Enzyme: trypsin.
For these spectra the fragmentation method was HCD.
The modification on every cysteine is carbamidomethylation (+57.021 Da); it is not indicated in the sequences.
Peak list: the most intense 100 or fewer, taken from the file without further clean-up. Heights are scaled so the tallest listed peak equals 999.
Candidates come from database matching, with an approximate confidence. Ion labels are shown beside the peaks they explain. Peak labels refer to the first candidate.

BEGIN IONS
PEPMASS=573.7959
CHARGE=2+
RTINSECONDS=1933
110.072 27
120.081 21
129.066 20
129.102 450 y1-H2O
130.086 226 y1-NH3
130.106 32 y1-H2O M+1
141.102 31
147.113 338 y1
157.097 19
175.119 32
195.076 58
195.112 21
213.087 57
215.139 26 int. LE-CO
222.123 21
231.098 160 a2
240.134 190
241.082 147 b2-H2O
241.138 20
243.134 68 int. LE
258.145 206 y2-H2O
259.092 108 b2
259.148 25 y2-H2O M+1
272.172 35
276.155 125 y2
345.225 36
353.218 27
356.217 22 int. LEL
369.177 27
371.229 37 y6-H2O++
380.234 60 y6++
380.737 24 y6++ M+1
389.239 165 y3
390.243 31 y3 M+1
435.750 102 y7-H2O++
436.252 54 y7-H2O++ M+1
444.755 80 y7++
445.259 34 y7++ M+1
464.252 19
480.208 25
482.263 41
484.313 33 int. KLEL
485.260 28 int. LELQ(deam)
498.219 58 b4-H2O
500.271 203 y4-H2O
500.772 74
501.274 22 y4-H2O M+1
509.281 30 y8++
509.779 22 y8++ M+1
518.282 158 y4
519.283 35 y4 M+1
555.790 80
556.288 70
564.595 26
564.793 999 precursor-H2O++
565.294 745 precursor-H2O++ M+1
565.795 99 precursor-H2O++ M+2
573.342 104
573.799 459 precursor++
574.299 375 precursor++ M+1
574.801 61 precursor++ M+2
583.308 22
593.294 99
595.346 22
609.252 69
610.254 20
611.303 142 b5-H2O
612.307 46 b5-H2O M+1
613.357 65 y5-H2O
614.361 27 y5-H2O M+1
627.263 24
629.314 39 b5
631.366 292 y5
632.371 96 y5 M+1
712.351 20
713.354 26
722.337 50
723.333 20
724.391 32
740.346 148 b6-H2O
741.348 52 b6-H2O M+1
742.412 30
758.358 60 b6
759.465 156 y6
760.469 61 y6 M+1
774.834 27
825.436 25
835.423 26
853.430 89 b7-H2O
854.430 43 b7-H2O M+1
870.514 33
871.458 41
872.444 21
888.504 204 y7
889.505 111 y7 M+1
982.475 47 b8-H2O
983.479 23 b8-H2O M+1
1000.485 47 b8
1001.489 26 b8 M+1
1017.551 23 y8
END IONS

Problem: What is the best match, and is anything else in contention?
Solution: EEEKLELQ(deam)K (99%)

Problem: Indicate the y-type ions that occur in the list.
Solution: y1, y2, y3, y4, y5, y6, y7 and y8.

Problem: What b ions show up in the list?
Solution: b2, b5, b6 and b8.

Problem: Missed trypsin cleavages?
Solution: 1, C-terminal to K4.